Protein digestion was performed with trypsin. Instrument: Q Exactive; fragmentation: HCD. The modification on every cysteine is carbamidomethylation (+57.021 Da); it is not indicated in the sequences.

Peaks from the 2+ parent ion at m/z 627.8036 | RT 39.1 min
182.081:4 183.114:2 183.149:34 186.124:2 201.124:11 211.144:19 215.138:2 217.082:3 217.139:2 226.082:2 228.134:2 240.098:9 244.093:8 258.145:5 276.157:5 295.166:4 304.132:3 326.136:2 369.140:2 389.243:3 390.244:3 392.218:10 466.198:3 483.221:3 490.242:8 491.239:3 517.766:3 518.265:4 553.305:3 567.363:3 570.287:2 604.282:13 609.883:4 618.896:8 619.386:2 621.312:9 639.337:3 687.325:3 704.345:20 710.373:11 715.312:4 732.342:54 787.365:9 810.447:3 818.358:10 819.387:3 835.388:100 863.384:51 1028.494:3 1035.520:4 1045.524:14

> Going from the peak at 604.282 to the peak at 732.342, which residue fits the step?
The difference is 128.060, which corresponds to glutamine (Q), residue mass 128.059.

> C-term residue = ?
Tyrosine (Y)

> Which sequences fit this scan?
1. RGFEGGQMPLY (0.99)

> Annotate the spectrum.
182.081: y1+, 295.166: y2+, 392.218: y3+, 490.242: b4+, 604.282: b6+, 732.342: b7+, 863.384: b8+, 715.312: b7-NH3+, 704.345: a7+, 835.388: a8+, 226.082: internal EGG-H2O, 244.093: internal EGG

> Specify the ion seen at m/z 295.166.
m/z 295.166, ion y2+, the last 2 residues (LY), charge 1+.

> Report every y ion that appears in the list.
y1, y2 and y3.

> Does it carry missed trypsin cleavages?
No cut occurred after R1, so the count is 1.

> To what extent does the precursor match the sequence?
Calc. m/z 627.8004, error +5.1 ppm.